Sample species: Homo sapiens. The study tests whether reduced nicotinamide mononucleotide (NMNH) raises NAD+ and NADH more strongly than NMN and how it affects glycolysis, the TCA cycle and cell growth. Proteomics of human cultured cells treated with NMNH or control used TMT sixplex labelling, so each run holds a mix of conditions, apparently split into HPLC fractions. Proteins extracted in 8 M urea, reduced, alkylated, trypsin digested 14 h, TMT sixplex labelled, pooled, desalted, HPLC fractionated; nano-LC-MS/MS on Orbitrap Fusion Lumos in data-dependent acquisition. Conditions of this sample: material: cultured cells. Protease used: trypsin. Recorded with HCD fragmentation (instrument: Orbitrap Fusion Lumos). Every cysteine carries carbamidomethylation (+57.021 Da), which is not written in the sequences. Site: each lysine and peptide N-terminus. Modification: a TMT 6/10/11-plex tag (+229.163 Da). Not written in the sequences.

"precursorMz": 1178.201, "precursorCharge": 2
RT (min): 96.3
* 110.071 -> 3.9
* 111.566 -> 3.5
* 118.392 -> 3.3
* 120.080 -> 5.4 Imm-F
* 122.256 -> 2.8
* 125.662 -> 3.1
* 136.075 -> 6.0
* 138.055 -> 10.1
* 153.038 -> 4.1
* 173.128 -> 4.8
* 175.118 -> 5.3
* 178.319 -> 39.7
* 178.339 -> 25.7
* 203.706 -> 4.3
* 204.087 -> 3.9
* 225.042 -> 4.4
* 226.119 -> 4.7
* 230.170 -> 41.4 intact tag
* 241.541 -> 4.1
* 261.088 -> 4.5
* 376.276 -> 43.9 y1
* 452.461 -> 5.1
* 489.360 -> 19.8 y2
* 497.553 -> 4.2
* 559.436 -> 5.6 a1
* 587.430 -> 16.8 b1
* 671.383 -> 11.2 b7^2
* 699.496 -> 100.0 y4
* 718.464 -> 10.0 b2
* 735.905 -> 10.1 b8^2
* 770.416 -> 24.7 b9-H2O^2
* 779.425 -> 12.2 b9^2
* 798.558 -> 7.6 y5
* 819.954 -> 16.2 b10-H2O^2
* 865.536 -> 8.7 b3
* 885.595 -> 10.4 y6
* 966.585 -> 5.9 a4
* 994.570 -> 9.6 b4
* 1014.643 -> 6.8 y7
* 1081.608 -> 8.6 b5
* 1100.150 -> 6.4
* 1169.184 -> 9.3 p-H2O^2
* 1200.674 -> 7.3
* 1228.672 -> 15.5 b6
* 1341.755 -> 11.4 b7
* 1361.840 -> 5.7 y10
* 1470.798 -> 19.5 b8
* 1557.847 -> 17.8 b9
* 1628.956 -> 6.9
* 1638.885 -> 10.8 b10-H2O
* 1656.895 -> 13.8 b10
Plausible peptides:
  KMFESFIESVPLLK (99%)
Modified residues: only the fixed ones; Chemical formula: C103[13C]12H186N19[15N]3O27S; Share of listed intensity explained: 74%; Bond coverage: 12 of 13; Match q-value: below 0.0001; Source protein: cAMP-dependent protein kinase type II-alpha regulatory subunit (PRKAR2A, P13861); Location: 250-263